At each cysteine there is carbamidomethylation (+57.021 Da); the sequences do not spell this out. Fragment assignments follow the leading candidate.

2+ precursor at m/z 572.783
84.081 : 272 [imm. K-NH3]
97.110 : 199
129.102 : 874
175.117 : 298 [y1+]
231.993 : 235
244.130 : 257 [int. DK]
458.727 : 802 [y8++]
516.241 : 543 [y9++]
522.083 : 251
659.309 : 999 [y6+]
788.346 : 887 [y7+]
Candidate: IDKESANPDR
Posterior probability: 0.99
Mods: none
Monoisotopic mass: 1143.5520 Da
Matched intensity: 72%
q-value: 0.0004
From protein: Translation initiation factor IF-2 (infB, A0ABM5LWF1)
Measured neutral mass: 1143.551 Da
Residues whose order the peaks leave open: S5-D9

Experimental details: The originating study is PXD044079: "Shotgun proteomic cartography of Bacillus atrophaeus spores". Sample: Bacillus atrophaeus ATCC 9372. The sample: strain: ATCC 9372; material: spores; extract: SDS-PAGE single band, trypsin digest. The protein sample was treated with trypsin for digestion. Acquisition instrument: Q Exactive HF.